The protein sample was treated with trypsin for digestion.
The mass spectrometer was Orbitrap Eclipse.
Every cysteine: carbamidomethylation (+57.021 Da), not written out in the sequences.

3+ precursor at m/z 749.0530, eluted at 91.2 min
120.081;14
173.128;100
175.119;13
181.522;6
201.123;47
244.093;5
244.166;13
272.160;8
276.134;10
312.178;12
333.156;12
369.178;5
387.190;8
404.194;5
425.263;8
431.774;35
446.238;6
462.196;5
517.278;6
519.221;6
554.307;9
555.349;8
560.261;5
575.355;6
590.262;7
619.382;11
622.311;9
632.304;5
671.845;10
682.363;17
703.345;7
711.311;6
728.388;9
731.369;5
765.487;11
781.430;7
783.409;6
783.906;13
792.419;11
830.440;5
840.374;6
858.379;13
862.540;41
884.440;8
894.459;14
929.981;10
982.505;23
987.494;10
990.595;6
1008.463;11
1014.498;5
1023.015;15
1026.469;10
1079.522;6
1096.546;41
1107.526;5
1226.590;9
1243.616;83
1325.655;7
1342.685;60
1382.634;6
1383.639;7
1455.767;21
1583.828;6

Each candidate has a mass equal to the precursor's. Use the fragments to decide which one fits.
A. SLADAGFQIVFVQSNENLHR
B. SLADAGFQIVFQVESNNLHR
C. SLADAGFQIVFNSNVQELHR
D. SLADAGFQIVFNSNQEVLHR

C, SLADAGFQIVFNSNVQELHR. Matched b and y fragment ions: 19 for A, 19 for B, 23 for C and 21 for D.

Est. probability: 99%
Assignments:
- 175.12: y1
- 312.18: y2
- 425.26: y3
- 554.31: y4
- 682.36: y5
- 781.43: y6
- 982.51: y8
- 1096.55: y9
- 1243.62: y10
- 622.31: y10^2+
- 1342.69: y11
- 671.85: y11^2+
- 1455.77: y12
- 728.39: y12^2+
- 1583.83: y13
- 792.42: y13^2+
- 894.46: y15^2+
- 929.98: y16^2+
- 987.49: y17^2+
- 1023.02: y18^2+
- 201.12: b2
- 272.16: b3
- 387.19: b4
- 1079.52: y9-NH3
- 1226.59: y10-NH3
- 1325.66: y11-NH3
- 783.41: y13-H2O^2+
- 783.91: y13-NH3^2+
- 1014.50: y18-NH3^2+
- 369.18: b4-H2O
- 173.13: a2
- 244.17: a3
- 244.09: internal-DAG
- 276.13: internal-FQ
- 333.16: internal-GFQ
- 404.19: internal-AGFQ
- 446.24: internal-GFQI
- 120.08: imm. F